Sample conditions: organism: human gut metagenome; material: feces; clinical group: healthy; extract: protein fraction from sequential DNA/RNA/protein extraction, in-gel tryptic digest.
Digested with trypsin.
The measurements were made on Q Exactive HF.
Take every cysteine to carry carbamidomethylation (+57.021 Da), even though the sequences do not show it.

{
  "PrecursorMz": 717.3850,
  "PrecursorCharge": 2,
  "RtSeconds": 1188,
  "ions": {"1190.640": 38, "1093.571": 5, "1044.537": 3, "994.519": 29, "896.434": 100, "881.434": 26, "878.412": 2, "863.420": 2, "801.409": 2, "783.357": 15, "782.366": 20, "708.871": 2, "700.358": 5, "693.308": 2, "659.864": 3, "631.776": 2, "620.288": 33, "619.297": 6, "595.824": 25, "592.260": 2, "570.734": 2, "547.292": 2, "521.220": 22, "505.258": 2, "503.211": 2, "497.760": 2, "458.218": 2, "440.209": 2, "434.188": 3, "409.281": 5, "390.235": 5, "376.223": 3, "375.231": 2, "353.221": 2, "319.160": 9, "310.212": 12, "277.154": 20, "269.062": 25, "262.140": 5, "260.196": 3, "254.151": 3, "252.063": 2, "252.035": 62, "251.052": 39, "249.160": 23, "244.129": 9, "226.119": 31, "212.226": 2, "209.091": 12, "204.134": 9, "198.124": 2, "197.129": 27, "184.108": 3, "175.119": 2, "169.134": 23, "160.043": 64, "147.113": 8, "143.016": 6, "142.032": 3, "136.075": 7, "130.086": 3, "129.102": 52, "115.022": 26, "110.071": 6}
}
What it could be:
1. DKPVIVYNDKDK - 99%
Mods: none
Mass error: -0.5 ppm
Cleavages seen: 11 of 11
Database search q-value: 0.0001
Order taken from the database: none
Marked peaks:
m/z 129.102: y1-H2O
m/z 130.086: y1-NH3
m/z 136.075: imm Y
m/z 147.113: y1
m/z 226.119: b2-H2O
m/z 244.129: b2
m/z 262.140: y2
m/z 310.212: PVI internal
m/z 376.223: IVY internal
m/z 390.235: y3
m/z 409.281: PVIV internal
m/z 497.760: y8(2+)
m/z 505.258: y4
m/z 547.292: y9(2+)
m/z 595.824: y10(2+)
m/z 619.297: y5
m/z 659.864: y11(2+)
m/z 708.871: parent-NH3(2+)
m/z 782.366: y6
m/z 863.420: y7-H2O
m/z 881.434: y7
m/z 994.519: y8
m/z 1044.537: b9
m/z 1190.640: y10